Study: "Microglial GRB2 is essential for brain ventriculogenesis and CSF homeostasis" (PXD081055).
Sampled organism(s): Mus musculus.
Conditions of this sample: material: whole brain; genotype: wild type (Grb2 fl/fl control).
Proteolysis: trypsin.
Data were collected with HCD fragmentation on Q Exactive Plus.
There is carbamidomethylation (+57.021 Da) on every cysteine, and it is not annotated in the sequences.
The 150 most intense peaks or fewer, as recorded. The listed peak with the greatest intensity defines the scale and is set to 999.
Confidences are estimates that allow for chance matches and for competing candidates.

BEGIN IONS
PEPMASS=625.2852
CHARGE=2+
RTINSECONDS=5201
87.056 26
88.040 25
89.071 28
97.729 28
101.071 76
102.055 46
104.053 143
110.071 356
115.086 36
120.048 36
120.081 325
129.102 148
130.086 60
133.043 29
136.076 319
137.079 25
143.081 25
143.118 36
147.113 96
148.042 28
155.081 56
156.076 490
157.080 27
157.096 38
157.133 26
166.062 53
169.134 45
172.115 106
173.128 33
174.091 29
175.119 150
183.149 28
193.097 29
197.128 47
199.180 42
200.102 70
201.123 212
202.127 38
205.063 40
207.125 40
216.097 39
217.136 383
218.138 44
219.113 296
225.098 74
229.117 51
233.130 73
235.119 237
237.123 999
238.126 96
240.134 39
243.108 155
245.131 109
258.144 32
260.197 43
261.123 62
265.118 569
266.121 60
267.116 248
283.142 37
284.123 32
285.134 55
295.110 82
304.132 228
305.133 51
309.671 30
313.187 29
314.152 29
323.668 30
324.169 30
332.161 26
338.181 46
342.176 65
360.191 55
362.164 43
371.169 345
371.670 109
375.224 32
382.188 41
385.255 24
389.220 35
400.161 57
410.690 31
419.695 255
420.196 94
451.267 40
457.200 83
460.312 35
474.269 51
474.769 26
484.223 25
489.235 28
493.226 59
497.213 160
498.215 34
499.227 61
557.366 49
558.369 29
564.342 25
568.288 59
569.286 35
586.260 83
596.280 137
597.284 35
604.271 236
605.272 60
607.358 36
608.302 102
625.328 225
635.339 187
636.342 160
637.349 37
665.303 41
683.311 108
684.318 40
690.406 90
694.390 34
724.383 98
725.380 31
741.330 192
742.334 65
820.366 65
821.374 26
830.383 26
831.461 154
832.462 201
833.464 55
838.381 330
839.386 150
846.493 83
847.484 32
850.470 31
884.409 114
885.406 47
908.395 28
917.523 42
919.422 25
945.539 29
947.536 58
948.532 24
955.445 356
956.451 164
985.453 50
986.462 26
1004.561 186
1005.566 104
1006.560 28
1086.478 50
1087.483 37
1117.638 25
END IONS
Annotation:
| m/z | ion |
|---|---|
| 156.076 | y1 |
| 243.108 | y2 |
| 342.176 | y3 |
| 457.200 | y4 |
| 604.271 | y5 |
| 741.330 | y6 |
| 371.169 | y6++ |
| 838.381 | y7 |
| 419.695 | y7++ |
| 985.453 | y8 |
| 493.226 | y8++ |
| 265.118 | b2 |
| 908.395 | b7 |
| 225.098 | y2-H2O |
| 324.169 | y3-H2O |
| 586.260 | y5-H2O |
| 362.164 | y6-H2O++ |
| 820.366 | y7-H2O |
| 410.690 | y7-H2O++ |
| 484.223 | y8-H2O++ |
| 237.123 | a2 |
| 207.125 | int PH-CO |
| 235.119 | int PH |
| 285.134 | int HF |
| 382.188 | int FPH |
| 400.161 | int HFD |
| 497.213 | int PHFD |
| 499.227 | int HFDV |
| 596.280 | int PHFDV |
| 683.311 | int PHFDVS |
| 88.040 | imm(D) |
| 110.071 | imm(H) |
| 120.081 | imm(F) |
| 136.076 | imm(Y) |
| 137.079 | imm(Y) 13C |
| 157.080 | y1 13C |
| 238.126 | a2 13C |
| 266.121 | b2 13C |
| 371.670 | y6++ 13C |
| 420.196 | y7++ 13C |
| 498.215 | int PHFD 13C |
| 597.284 | int PHFDV 13C |
| 605.272 | y5 13C |
| 684.318 | int PHFDVS 13C |
| 742.334 | y6 13C |
| 821.374 | y7-H2O 13C |
| 839.386 | y7 13C |
| 986.462 | y8 13C |
Likeliest peptide: TYFPHFDVSH
Assignment confidence: 99%
Could also be: n/a
Modifications: none
Matched intensity: 49%
Backbone bonds with an ion: 8 of 9
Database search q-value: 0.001
Neutral mass: 1248.556 Da